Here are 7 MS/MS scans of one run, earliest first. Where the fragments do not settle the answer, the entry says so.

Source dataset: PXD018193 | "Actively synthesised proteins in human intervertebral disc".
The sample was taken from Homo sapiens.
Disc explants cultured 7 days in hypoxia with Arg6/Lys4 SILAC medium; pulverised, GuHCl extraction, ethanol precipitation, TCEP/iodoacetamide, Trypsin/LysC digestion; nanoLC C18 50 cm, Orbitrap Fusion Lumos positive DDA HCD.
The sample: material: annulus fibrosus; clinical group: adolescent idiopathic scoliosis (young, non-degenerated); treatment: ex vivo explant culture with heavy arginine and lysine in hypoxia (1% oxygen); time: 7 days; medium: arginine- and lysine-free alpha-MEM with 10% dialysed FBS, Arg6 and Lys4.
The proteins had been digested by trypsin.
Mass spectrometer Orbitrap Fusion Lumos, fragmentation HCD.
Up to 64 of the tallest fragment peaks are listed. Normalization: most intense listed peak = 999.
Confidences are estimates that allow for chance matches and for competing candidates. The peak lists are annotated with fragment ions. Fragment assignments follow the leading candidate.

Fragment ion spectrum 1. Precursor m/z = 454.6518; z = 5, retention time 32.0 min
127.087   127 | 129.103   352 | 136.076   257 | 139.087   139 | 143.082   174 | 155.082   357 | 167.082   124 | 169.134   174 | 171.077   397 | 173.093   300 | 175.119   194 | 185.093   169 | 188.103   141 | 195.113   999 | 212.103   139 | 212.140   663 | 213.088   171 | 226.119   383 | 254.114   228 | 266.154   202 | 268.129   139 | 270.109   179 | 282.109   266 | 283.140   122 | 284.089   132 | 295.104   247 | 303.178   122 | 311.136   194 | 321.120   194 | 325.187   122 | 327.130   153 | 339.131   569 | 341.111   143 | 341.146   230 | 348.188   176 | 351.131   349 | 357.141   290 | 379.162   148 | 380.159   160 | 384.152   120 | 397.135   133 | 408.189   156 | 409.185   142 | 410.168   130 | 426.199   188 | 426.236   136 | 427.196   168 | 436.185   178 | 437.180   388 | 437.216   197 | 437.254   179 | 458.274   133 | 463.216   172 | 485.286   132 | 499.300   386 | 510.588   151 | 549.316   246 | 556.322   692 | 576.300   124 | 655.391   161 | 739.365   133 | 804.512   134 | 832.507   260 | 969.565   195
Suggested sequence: no peptide assigned

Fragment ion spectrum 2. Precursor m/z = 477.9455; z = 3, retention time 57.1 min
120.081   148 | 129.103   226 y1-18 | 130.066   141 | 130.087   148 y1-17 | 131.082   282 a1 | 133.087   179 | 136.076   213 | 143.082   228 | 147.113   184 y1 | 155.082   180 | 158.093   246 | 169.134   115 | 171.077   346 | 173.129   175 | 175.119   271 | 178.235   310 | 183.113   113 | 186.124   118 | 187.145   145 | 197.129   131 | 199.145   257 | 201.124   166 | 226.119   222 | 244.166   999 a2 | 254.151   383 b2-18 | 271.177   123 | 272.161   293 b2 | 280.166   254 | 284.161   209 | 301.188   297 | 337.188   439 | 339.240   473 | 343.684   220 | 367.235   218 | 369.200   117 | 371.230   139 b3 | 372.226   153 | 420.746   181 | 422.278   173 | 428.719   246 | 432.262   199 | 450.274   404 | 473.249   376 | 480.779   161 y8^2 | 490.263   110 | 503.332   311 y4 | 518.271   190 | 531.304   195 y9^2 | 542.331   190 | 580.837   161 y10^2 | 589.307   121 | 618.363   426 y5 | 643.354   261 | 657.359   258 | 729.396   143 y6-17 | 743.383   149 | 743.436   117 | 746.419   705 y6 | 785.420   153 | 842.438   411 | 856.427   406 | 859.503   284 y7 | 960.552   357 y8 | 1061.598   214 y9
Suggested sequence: (cam)-TIVTTLQDSIRK
Match probability: 0.70

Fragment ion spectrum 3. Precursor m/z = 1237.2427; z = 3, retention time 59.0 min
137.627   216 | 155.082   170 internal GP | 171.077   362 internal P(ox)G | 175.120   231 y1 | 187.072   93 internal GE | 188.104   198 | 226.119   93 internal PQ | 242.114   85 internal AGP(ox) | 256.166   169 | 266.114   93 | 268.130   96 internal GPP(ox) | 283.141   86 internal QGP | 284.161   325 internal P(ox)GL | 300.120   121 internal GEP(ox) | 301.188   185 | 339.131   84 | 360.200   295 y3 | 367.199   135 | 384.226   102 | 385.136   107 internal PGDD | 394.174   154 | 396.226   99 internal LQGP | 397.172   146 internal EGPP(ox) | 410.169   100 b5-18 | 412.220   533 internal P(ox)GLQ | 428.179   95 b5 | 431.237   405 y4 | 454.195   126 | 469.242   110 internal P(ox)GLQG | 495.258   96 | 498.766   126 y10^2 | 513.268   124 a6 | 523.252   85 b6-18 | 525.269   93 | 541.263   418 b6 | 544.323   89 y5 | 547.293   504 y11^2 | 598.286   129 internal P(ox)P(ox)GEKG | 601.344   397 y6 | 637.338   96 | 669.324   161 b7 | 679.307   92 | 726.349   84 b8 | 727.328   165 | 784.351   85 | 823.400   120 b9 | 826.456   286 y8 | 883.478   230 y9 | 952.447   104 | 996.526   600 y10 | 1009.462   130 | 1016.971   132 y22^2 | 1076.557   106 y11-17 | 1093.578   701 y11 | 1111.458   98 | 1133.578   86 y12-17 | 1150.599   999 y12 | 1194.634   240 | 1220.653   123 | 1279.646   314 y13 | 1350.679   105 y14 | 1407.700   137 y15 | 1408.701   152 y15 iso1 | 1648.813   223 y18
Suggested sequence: AGEP(ox)GLQGPAGP(ox)P(ox)GEKGEPGDDGPSGAEGPP(ox)GPQGLAGQR
Match probability: 0.30
Not ruled out: AGEP(ox)GLQGPAGPP(ox)GEKGEP(ox)GDDGPSGAEGPP(ox)GPQGLAGQR - 0.25; AGEP(ox)GLQGP(ox)AGPP(ox)GEKGEPGDDGPSGAEGPP(ox)GPQGLAGQR - 0.10
The doubt is over which residue is modified.

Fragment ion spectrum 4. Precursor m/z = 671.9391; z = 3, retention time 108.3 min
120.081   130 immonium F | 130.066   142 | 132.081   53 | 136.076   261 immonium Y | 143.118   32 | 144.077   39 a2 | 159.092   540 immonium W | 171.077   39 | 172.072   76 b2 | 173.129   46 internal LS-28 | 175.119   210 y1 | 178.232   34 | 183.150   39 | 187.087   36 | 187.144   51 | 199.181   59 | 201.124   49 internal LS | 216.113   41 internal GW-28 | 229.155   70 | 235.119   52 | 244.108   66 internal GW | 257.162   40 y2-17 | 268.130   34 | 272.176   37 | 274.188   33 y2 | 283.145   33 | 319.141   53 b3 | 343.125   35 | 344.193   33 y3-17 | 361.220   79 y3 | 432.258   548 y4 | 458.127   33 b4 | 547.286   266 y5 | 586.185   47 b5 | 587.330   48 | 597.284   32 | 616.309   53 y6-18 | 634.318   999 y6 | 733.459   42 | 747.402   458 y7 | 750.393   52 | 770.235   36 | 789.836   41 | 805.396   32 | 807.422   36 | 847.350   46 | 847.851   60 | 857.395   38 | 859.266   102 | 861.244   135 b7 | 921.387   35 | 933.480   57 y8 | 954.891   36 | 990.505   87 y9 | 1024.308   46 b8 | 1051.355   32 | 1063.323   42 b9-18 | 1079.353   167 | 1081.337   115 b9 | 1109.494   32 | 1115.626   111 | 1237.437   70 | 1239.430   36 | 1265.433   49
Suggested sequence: NGFDQC(cam)DYGWLSDASVR plus an aluminium ion in place of three protons (+23.958 Da), site not determined
Match probability: 0.90

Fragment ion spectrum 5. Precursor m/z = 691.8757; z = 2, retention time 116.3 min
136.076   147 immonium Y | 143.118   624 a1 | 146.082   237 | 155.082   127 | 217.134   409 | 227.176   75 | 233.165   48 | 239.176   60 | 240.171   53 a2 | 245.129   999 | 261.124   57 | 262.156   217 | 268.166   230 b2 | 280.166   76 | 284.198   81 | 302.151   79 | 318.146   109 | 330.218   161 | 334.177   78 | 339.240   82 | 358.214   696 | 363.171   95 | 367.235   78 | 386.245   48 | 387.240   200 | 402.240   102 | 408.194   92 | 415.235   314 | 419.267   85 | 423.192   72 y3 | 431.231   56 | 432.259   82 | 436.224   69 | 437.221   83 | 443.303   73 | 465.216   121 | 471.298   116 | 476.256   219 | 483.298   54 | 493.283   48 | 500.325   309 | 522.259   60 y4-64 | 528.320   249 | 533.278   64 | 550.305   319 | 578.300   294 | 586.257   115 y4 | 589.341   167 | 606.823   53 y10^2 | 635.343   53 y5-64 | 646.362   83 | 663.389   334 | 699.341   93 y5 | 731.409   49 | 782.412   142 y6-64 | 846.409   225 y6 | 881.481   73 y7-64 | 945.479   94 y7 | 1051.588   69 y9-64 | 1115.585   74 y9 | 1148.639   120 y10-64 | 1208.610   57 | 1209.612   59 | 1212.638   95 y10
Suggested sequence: (cam)-LPGLVFLYM(ox)EK
Match probability: 0.70

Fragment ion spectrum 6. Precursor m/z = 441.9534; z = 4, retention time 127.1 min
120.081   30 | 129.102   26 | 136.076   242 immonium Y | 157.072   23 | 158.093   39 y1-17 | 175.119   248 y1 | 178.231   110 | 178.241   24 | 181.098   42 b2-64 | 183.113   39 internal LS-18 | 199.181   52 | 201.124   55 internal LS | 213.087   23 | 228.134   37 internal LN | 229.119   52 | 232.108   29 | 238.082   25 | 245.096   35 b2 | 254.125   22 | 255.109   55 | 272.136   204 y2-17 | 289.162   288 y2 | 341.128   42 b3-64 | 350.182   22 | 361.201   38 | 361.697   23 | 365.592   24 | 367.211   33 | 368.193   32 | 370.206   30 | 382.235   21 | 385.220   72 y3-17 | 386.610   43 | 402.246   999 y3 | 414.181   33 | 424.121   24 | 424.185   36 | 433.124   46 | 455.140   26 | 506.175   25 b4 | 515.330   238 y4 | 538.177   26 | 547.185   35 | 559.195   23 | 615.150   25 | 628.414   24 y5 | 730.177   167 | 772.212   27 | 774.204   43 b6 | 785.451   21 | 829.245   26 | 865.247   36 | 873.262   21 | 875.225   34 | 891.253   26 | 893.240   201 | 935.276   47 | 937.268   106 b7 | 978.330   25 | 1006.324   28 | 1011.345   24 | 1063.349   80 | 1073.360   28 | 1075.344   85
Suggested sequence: M(ox)PC(cam)TEDYLSLILNR and an aluminium ion in place of three protons (+23.958 Da), position not fixed by the fragments
Match probability: 0.50
Not ruled out: MP(ox)C(cam)TEDYLSLILNR and an aluminium ion in place of three protons (+23.958 Da), position not fixed by the fragments - 0.40
The doubt is over which residue is modified.

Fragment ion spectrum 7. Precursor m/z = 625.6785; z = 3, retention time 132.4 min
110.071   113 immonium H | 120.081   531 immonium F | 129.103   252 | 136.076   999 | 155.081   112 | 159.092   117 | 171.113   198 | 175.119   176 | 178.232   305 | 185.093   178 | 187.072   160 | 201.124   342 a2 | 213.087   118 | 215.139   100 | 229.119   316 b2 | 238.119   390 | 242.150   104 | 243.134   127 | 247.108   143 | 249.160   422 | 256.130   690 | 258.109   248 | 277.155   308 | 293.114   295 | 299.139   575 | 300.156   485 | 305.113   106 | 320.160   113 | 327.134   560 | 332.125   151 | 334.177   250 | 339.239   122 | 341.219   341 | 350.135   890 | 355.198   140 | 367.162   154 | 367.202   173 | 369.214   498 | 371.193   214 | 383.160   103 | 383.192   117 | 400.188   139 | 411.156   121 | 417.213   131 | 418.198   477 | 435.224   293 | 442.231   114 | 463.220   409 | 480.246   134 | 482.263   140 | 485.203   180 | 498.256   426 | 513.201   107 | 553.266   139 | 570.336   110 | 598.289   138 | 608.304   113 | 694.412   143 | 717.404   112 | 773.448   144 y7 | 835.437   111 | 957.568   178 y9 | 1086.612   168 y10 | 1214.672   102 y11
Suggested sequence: VEFATLQEALAHALTEK(+4)
Match probability: 0.60